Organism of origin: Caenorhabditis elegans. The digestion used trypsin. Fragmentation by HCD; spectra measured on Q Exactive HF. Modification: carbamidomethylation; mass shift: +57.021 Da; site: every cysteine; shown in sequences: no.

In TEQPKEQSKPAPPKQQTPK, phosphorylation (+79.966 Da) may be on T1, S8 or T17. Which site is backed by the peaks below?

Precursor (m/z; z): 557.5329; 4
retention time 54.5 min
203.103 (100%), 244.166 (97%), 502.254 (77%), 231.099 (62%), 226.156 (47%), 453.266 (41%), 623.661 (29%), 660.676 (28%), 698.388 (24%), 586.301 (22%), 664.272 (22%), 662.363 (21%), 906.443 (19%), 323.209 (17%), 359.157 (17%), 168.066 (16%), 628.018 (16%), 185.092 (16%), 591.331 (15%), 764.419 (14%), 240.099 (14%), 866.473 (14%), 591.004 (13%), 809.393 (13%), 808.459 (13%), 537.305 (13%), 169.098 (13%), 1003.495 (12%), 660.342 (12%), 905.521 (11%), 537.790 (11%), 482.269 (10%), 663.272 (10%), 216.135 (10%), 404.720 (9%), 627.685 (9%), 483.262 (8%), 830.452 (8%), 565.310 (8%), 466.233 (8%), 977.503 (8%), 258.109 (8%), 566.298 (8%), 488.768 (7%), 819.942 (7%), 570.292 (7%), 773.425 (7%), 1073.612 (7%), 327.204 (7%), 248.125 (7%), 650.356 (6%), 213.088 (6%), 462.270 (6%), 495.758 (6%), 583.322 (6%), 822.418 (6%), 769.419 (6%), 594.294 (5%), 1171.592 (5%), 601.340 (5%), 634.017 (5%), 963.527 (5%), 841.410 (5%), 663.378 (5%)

Position of the modification: T17. Written out: TEQPKEQSKPAPPKQQT[+79.9663]PK. The modification must be on T17, not on S8, to fit y8 2+ at 502.254, y10 2+ at 586.301 and y7 at 906.443. A fit to b2 at 231.099, y8 2+ at 502.254 and y16 3+ at 623.661 is obtained with T17 and not with T1.

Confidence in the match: near certain, 99%
Assignments: 169.098 [int(PA)], 203.103 [a2], 213.088 [b2-H2O], 216.135 [int(SK)], 226.156 [y2-H2O], 231.099 [b2], 240.099 [int(EQ-H2O)], 244.166 [y2], 258.109 [int(EQ)], 323.209 [int(PPK)], 327.204 [y3-H3PO4], 359.157 [b3], 453.266 [y8-H3PO4 2+], 483.262 [int(EQPK)], 502.254 [y8 2+], 537.305 [y10-H3PO4 2+], 566.298 [b5-H2O], 570.292 [int(PKEQS)], 583.322 [y5-H3PO4], 586.301 [y10 2+], 623.661 [y16 3+], 664.272 [y5-NH3], 698.388 [int(PKEQSK)], 773.425 [y14-H3PO4 2+], 809.393 [y6], 822.418 [y14 2+], 841.410 [b7], 905.521 [y8-H3PO4], 906.443 [y7], 1003.495 [y8], 1073.612 [y10-H3PO4], 1171.592 [y10]